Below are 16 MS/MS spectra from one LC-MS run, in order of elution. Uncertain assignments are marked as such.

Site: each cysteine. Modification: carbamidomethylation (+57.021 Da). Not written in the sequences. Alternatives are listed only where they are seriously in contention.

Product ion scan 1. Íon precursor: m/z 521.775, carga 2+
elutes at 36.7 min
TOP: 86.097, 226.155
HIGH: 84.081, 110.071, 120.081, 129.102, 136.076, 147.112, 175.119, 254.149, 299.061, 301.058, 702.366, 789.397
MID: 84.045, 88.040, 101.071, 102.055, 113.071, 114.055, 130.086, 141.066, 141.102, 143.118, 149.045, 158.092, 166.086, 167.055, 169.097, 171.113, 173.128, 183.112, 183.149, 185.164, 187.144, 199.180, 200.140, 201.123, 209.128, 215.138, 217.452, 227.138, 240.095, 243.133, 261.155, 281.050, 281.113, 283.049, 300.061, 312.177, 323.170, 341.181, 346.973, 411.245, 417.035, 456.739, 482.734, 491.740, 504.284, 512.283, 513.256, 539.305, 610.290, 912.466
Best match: [Delta:H(2)C(2)]-NLSYQVHR (85%)
Calculated mass: 1041.5356 Da
Intensity explained: 54%
Bonds covered: 7 of 7
Peak assignments: imm(L/I) = 86.097, a2 = 226.155, y1 = 175.119, y6 = 789.397, imm(Y) = 136.076, y5 = 702.366, b2 = 254.149, imm(H) = 110.071, y4 = 539.305, y3 = 411.245, y2 = 312.177, a1 = 113.071, imm(Q) = 101.071, imm(Q-NH3) = 84.045, int(LS-CO) = 173.128, p-NH3++ = 513.256, b3-H2O = 323.170, int(LS-H2O) = 183.112, int(LS) = 201.123, b1 = 141.066, b3 = 341.181, y1-NH3 = 158.092

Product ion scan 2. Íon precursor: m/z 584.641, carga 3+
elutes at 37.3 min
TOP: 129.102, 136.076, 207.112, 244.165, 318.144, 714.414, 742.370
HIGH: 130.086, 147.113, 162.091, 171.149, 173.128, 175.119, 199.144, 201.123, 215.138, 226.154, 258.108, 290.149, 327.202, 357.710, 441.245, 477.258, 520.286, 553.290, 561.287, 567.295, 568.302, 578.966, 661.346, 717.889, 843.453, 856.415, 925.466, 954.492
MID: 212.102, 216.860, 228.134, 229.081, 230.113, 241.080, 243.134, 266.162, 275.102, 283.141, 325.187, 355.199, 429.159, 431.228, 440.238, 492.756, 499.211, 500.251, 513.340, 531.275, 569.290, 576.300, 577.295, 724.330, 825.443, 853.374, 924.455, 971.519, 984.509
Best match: [Delta:H(2)C(2)]-YQLSIHKNPNASEPK (85%)
Calculated mass: 1750.9002 Da
Intensity explained: 54%
Bonds covered: 9 of 14
Taxon: Mus musculus
Peak assignments: y2 = 244.165, b2 = 318.144, y1-H2O = 129.102, imm(Y) = 136.076, y7 = 742.370, a2 = 290.149, y1 = 147.113, y13++ = 717.889, y8 = 856.415, a1 = 162.091, int(HKNP) = 477.258, y10++ = 561.287, y12++ = 661.346, y1-NH3 = 130.086, y2-H2O = 226.154, int(LS-CO) = 173.128, int(LS) = 201.123, p-NH3+++ = 578.966, int(NP) = 212.102, b3 = 431.228, b4-H2O = 500.251, y9 = 984.509, int(PNASE) = 499.211, int(HK) = 266.162, b7-NH3++ = 440.238, y3-H2O = 355.199, int(PNA) = 283.141, y5 = 531.275, y9++ = 492.756

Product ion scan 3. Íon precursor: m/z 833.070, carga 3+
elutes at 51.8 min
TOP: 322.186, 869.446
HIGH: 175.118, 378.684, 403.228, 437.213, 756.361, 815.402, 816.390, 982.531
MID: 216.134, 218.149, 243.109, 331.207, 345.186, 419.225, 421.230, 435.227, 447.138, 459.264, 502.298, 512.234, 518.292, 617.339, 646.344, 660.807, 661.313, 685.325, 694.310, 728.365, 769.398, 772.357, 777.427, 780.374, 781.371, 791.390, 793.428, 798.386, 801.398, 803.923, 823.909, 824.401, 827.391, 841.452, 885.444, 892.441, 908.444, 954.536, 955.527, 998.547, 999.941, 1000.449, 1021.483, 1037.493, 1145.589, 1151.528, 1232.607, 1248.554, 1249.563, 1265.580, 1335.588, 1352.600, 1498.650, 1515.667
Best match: no confident match

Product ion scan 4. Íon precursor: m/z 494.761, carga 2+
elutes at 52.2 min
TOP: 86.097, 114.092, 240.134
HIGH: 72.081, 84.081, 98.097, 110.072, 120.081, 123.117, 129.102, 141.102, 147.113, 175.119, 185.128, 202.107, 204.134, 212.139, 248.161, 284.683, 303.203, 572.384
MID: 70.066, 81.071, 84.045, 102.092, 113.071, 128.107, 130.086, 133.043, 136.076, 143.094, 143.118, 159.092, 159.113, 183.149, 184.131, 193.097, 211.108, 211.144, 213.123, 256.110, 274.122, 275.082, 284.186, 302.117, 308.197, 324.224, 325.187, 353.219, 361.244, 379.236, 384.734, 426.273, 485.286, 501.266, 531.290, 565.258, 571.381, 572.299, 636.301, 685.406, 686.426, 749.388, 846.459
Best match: [Delta:H(2)C(2)]-VNLAM[Oxidation]DVGK (85%)
Calculated mass: 987.5059 Da
Intensity explained: 33%
Bonds covered: 5 of 8
Taxon: Mus musculus
Peak assignments: imm(L/I) = 86.097, b2 = 240.134, imm(V) = 72.081, y1-H2O = 129.102, y1 = 147.113, a2 = 212.139, a1 = 98.097, imm(K-NH3) = 84.081, y2 = 204.134, y3 = 303.203, y1-NH3 = 130.086, y6 = 636.301, b3 = 353.219, y7 = 749.388, y5-CH4SO = 501.266

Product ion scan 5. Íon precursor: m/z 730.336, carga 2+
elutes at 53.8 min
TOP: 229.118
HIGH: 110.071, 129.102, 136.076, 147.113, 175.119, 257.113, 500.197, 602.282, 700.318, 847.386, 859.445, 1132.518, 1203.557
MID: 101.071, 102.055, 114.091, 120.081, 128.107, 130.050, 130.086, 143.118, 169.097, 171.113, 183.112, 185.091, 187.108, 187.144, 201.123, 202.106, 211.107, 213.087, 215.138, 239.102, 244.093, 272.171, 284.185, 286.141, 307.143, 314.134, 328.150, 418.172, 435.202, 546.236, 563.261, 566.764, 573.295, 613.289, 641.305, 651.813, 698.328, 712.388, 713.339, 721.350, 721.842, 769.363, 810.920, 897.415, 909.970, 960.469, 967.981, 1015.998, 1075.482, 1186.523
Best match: [Acetyl]-DVAGDIFHQQCK (85%)
Formula: C62H94N18O21S
Calculated mass: 1458.6562 Da
Intensity explained: 66%
Bonds covered: 10 of 11
Taxon: Mus musculus
Peak assignments: a2 = 229.118, b2 = 257.113, y1-H2O = 129.102, y10 = 1203.557, y9 = 1132.518, y5 = 700.318, imm(H) = 110.071, y6 = 847.386, b5 = 500.197, y10++ = 602.282, y1 = 147.113, imm(F) = 120.081, b2-H2O = 239.102, y4 = 563.261, b3 = 328.150, y2 = 307.143, y1-NH3 = 130.086, y7 = 960.469, y9++ = 566.764, y4-NH3 = 546.236, a1 = 130.050, int(AGD) = 244.093, y3 = 435.202, int(VA) = 171.113, y11++ = 651.813, b8 = 897.415, imm(Q) = 101.071, y3-NH3 = 418.172, int(GDI) = 286.141, y10-NH3 = 1186.523, int(VA-CO) = 143.118

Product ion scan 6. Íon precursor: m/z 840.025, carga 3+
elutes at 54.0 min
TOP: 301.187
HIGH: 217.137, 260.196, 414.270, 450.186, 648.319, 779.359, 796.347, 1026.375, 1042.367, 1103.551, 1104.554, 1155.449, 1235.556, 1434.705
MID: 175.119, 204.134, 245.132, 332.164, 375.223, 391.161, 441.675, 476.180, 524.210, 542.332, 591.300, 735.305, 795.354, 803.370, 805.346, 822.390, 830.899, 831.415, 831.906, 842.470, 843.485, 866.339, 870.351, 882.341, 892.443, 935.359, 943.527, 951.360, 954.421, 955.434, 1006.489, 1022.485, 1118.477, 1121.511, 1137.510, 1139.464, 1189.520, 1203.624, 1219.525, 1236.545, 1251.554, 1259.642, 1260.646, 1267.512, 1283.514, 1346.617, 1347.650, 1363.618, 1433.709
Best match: [Delta:H(2)C(2)]-DGTSHPNM[Oxidation]CLQNDNLMGSEDLK (75%)
Peak assignments: y6 = 648.319, y7 = 779.359, y11 = 1235.556, b9 = 1042.367, b10 = 1155.449, y2 = 260.196, b5 = 524.210, b8 = 882.341, y8 = 892.443, y9 = 1006.489, b7 = 735.305, y10 = 1121.511, b11 = 1283.514, b15++ = 870.351, b8++ = 441.675, y5 = 591.300, y3 = 375.223, y12 = 1363.618

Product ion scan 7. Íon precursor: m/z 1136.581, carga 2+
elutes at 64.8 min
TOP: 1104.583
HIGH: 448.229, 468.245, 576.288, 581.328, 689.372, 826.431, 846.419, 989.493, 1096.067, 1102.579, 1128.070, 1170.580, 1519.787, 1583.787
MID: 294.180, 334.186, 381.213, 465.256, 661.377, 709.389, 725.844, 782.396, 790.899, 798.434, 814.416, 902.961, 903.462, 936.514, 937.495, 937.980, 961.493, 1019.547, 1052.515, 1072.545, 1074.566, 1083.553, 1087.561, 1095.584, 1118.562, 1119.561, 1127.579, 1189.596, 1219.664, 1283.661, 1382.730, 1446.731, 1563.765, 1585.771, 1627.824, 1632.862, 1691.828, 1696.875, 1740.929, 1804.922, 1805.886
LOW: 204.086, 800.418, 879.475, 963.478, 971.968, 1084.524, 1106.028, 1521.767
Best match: [Delta:H(2)C(2)]-LGHNQLHYLSM[Oxidation]GGLQISSFK (90%)
Calculated mass: 2271.1470 Da
Intensity explained: 82%
Bonds covered: 15 of 19
Taxon: Mus musculus
Peak assignments: p-CH4SO++ = 1104.583, b5 = 576.288, b6 = 689.372, y4 = 468.245, b7 = 826.431, b8 = 989.493, p-NH3++ = 1128.070, b9 = 1102.579, b15++ = 846.419, b4 = 448.229, y14 = 1583.787, y11 = 1170.580, y5 = 581.328, y14-CH4SO = 1519.787, y3 = 381.213, y13-CH4SO = 1382.730, b3 = 334.186, p-H2O++ = 1127.579, y13 = 1446.731, y12 = 1283.661, a7 = 798.434, y12-CH4SO = 1219.664, y9 = 936.514, a8 = 961.493, b13++ = 725.844, y6 = 709.389, y2 = 294.180, b16++ iso1 = 903.462, a6 = 661.377, b15 = 1691.828, b14 = 1563.765, b16 = 1804.922, y15 = 1696.875, y15-CH4SO = 1632.862, b14++ = 782.396, y10-CH4SO = 1019.547, b15-CH4SO = 1627.824, y10 = 1083.553, b16++ = 902.961

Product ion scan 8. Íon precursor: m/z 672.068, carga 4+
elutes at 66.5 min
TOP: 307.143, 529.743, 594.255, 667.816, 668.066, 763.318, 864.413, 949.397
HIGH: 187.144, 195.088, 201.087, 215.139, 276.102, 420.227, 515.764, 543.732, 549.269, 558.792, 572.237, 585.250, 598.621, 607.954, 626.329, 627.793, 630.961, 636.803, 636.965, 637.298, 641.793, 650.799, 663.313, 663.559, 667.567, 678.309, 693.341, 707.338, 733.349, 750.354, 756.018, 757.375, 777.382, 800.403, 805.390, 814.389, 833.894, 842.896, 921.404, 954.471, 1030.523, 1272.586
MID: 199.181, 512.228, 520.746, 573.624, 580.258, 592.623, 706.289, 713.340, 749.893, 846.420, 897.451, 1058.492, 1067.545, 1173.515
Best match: [Acetyl]-RCEAFGWHTIIVDGHSVEELCK (45%)
Peak assignments: b7 = 949.397, y7 = 864.413, p-NH3++++ = 667.816, y9++ = 529.743, b9++ = 594.255, p-NH3++++ iso1 = 668.066, y2 = 307.143, b6 = 763.318, y6 = 777.382, b8++ = 543.732, y5 = 678.309, p-H2O++++ = 667.567, b11++ = 707.338, a7 = 921.404, b10-H2O++ = 641.793, b10++ = 650.799, b9-H2O++ = 585.250, b13++ = 814.389, b16+++ iso1 = 637.298, y14++ = 800.403, b19+++ = 756.018, y12++ = 693.341, b14++ = 842.896, y3 = 420.227, int(TI) = 215.139, b16+++ = 636.965, y4 = 549.269, int(TI-CO) = 187.144, y11++ = 636.803, b13-H2O++ = 805.390, int(GH) = 195.088, int(EA) = 201.087, y11 = 1272.586, b15+++ = 607.954, y11-H2O++ = 627.793, b14-H2O++ = 833.894, y10 = 1173.515, y9-H2O++ = 520.746, b5 = 706.289, y9 = 1058.492

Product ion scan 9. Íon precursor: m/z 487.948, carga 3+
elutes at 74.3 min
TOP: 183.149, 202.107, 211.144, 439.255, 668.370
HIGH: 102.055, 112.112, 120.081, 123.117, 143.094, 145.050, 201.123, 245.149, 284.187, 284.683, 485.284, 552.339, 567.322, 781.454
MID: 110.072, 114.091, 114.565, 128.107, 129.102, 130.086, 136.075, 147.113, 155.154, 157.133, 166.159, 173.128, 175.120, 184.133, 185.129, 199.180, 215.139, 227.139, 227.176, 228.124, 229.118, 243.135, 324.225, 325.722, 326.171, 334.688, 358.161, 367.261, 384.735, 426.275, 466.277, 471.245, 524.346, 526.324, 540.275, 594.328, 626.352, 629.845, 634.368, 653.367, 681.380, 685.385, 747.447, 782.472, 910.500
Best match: [Delta:H(2)C(2)]-LALDIEITTYRK (90%)
Calculated mass: 1460.8239 Da
Intensity explained: 54%
Bonds covered: 9 of 11
Taxon: Mus musculus
Peak assignments: b4 = 439.255, y5 = 668.370, b2 = 211.144, a2 = 183.149, y4 = 567.322, y6 = 781.454, imm(E) = 102.055, a1 = 112.112, b5 = 552.339, int(LD-CO) = 201.123, b3 = 324.225, y3 = 466.277, y7 = 910.500, b6 = 681.380, y1-H2O = 129.102, int(LD) = 229.118, imm(Y) = 136.075, y5++ = 334.688, y1 = 147.113, a5 = 524.346, int(IE) = 243.135, int(LDIE) = 471.245, int(AL-CO) = 157.133, int(IT) = 215.139, y1-NH3 = 130.086, int(DIE) = 358.161, y10++ = 626.352, int(AL) = 185.129

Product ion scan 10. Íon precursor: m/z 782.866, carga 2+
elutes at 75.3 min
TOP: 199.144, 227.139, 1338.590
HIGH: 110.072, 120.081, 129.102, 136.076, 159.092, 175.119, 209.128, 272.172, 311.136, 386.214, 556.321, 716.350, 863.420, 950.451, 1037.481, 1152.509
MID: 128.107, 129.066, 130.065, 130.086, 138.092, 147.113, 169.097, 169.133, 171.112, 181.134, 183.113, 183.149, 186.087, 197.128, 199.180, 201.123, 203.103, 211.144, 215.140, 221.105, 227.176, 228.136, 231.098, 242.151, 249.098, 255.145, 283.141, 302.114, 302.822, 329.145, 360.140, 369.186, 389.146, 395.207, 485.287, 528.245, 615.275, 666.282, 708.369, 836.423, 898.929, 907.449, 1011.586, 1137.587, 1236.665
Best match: [Delta:H(2)C(2)]-VTWDSSFCAVNPR (85%)
Calculated mass: 1563.7140 Da
Intensity explained: 65%
Bonds covered: 11 of 12
Taxon: Mus musculus
Peak assignments: a2 = 199.144, b2 = 227.139, y11 = 1338.590, y10 = 1152.509, y9 = 1037.481, imm(W) = 159.092, imm(F) = 120.081, b2-H2O = 209.128, y2 = 272.172, y6 = 716.350, y1 = 175.119, y8 = 950.451, y3 = 386.214, y7 = 863.420, y5 = 556.321, b4 = 528.245, y4 = 485.287, b3-H2O = 395.207, int(WD) = 302.114, y3-NH3 = 369.186, b5 = 615.275, int(AV) = 171.112, y2-NH3 = 255.145, int(WDS) = 389.146

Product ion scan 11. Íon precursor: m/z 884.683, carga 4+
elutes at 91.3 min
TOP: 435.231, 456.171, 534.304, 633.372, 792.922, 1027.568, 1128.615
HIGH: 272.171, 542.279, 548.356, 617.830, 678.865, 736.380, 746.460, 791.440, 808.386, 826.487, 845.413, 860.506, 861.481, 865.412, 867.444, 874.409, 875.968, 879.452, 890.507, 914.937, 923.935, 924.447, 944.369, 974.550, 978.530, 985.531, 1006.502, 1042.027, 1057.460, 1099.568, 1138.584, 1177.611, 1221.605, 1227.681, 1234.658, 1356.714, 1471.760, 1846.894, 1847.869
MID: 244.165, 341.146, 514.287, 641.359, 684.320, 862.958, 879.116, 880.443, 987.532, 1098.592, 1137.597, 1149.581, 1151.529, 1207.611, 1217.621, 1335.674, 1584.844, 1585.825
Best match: not identified

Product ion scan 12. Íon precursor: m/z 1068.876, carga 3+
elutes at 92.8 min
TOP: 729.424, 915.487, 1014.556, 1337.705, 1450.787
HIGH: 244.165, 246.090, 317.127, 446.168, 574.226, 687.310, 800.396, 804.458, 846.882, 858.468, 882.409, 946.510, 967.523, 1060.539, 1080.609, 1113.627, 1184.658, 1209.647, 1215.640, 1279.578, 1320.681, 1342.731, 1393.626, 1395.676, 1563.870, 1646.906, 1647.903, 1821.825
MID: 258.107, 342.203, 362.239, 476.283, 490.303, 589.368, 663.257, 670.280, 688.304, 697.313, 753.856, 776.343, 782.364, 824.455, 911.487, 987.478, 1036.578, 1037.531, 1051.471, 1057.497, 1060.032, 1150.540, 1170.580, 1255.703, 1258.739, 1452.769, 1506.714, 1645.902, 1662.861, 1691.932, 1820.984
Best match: ILTVEDH[Oxidation]YYEGGIGEAVSAAVVGEPGVTVTR (65%)
Peak assignments: y9 = 915.487, y7 = 729.424, y10 = 1014.556, y11 = 1113.627, y12 = 1184.658, y8 = 858.468, b12 = 1393.626, y14 = 1342.731, b16++ = 882.409, b10 = 1279.578, b15++ = 846.882, b13 = 1506.714, int(GEA) = 258.107, b14++ = 782.364, b12++ = 697.313, b12-H2O++ = 688.304, y13 = 1255.703, b13++ = 753.856, y4 = 476.283, b9 = 1150.540, b8 = 987.478

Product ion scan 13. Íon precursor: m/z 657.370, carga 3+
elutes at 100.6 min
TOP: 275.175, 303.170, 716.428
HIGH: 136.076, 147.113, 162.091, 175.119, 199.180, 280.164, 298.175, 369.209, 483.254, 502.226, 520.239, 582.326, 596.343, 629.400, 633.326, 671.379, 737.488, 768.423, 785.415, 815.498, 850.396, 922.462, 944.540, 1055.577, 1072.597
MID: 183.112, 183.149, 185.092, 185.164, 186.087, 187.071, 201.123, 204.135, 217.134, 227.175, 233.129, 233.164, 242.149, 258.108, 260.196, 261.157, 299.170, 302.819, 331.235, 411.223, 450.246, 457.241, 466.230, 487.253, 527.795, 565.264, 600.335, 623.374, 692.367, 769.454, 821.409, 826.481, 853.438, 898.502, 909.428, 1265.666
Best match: [Delta:H(2)C(2)]-LYPSLANIQEVSANIAIK (85%)
Calculated mass: 1969.0884 Da
Intensity explained: 59%
Bonds covered: 13 of 17
Taxon: Mus musculus
Peak assignments: a2 = 275.175, y7 = 716.428, b2 = 303.170, y8 = 815.498, int(PSLAN) = 483.254, y9 = 944.540, b7 = 785.415, y6 = 629.400, y10 = 1072.597, b6 = 671.379, b5-H2O = 582.326, y1 = 147.113, imm(Y) = 136.076, int(PSL-H2O) = 280.164, y10-NH3 = 1055.577, int(PSL) = 298.175, int(PSLANI) = 596.343, y3 = 331.235, int(SL) = 201.123, int(QE) = 258.108, b8 = 898.502, int(LAN) = 299.170, b4 = 487.253, y10-H2O++ = 527.795, int(AN) = 186.087, b5 = 600.335, int(PS) = 185.092, int(IQ) = 242.149, y2 = 260.196, int(SL-H2O) = 183.112

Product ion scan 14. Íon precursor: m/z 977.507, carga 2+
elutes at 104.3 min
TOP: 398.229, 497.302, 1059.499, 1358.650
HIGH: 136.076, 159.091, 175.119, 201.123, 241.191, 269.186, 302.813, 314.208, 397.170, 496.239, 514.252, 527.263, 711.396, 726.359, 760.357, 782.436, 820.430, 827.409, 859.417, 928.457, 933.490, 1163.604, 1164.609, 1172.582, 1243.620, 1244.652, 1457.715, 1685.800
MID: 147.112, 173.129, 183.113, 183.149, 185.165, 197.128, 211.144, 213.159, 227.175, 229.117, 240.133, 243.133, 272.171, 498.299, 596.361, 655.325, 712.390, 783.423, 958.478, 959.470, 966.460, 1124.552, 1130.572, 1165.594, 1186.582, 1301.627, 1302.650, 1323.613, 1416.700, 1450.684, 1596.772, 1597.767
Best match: [Acetyl]-IIEVVDAIMTTAQSHQR (85%)
Formula: C83H140N24O28S
Calculated mass: 1952.9990 Da
Intensity explained: 52%
Bonds covered: 13 of 16
Taxon: Mus musculus
Peak assignments: b3 = 398.229, y9 = 1059.499, y12 = 1358.650, b4 = 497.302, y8 = 928.457, y10 = 1172.582, b2 = 269.186, y13 = 1457.715, y11 = 1243.620, y1 = 175.119, b6 = 711.396, a2 = 241.191, b7 = 782.436, y7 = 827.409, int(EV-CO) = 201.123, y6 = 726.359, y4 = 527.263, b5 = 596.361, int(EV) = 229.117, int(IE) = 243.133, y5 = 655.325

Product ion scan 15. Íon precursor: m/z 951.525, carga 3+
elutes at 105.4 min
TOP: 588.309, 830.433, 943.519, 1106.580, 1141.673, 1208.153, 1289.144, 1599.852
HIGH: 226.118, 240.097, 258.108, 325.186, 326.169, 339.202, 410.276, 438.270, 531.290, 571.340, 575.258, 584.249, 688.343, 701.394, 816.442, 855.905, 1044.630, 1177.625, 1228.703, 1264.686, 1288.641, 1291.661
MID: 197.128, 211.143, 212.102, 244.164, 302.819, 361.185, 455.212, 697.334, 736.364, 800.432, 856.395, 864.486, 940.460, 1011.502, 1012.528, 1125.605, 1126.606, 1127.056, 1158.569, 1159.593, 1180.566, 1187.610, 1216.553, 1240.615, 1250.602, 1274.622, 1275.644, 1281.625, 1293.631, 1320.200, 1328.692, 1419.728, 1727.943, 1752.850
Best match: unknown

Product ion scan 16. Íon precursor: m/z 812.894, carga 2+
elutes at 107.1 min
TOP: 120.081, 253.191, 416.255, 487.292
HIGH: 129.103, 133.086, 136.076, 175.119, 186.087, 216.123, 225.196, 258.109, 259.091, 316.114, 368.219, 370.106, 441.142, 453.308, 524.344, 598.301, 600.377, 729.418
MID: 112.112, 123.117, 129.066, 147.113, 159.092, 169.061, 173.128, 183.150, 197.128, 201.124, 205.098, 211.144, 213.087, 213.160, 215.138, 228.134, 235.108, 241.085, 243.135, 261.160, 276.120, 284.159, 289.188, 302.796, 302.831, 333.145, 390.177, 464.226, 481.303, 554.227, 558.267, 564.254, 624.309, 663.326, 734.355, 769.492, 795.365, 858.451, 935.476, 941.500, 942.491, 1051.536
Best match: [Delta:H(2)C(2)]-LLYAIEETEGFGQE (90%)
Calculated mass: 1623.7668 Da
Intensity explained: 52%
Bonds covered: 6 of 13
Taxon: Mus musculus
Peak assignments: b4 = 487.292, imm(F) = 120.081, b2 = 253.191, b3 = 416.255, a2 = 225.196, b5 = 600.377, int(GQ) = 186.087, y2-NH3 = 259.091, y3-NH3 = 316.114, imm(Y) = 136.076, b6 = 729.418, y2-H2O = 258.109, a1 = 112.112, b8-H2O = 941.500, y2 = 276.120, int(GF) = 205.098, int(IE) = 243.135, int(GFGQ) = 390.177, int(YA) = 235.108, int(IE-CO) = 215.138

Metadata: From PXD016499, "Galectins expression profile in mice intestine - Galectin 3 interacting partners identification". Sample species: Mus musculus. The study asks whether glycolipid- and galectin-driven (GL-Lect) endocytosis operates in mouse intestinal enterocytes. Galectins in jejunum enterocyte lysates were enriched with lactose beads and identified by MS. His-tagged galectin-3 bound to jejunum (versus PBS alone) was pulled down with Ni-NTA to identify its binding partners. Experimental condition: strain: C57BL/6; material: jejunum enterocytes. Digestion enzyme: trypsin. Note that fragmentation was by HCD.